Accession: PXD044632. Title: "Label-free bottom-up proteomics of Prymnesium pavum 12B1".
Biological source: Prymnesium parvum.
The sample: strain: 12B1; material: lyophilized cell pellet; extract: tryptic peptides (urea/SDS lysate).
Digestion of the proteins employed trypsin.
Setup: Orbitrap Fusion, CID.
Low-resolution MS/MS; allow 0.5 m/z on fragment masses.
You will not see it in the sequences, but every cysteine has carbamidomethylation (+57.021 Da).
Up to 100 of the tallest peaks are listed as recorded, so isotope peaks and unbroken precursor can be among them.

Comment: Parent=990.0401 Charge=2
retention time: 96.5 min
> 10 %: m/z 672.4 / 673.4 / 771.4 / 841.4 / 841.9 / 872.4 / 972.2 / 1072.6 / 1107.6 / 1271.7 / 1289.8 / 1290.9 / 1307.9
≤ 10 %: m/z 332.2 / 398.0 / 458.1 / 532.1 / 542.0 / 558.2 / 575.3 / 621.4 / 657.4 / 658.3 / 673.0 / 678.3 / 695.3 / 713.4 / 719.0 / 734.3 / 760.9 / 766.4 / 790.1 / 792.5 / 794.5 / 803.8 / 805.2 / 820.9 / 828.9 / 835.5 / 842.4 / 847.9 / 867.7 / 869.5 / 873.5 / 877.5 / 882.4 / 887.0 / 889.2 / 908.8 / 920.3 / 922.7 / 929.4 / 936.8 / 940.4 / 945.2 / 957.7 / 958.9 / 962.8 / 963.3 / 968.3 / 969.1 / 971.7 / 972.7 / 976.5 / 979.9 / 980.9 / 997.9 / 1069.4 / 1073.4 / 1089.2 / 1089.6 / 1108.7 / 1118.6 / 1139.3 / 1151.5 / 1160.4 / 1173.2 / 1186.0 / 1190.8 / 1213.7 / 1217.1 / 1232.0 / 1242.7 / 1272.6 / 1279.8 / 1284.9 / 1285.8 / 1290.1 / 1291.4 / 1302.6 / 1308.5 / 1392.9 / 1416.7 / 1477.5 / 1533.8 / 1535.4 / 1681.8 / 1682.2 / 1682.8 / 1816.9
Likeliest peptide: ALLPNGEVISITVPENGAGK
Confidence: high
Could also be: none close
Modified residues: none
Calculated monoisotopic mass: 1978.0735 Da
Error: -4.0 ppm
Explained intensity: 46%
Protein match: FACT complex subunit (AB1Y20_010838, A0AB34IQF7)
Residues: 663-682
Taxon: Prymnesium parvum
Precursor neutral mass: 1978.066 Da
Stretches of unproven order: A1-L3, P4-E7, S10-I11, G17-K20
Identified fragments:
- 332.2: y4
- 558.2: y6-NH3
- 575.3: y6
- 672.4: y7
- 678.3: b7-NH3
- 695.3: b7
- 771.4: y8
- 794.5: b8
- 841.4: y17 2+
- 872.4: y9
- 873.5: y9 13C
- 1072.6: y11
- 1089.6: b11-H2O
- 1107.6: b11
- 1108.7: b11 13C
- 1190.8: b12-H2O
- 1284.9: y13
- 1285.8: y13 13C
- 1289.8: b13-H2O
- 1307.9: b13
- 1533.8: b15
- 1681.8: y17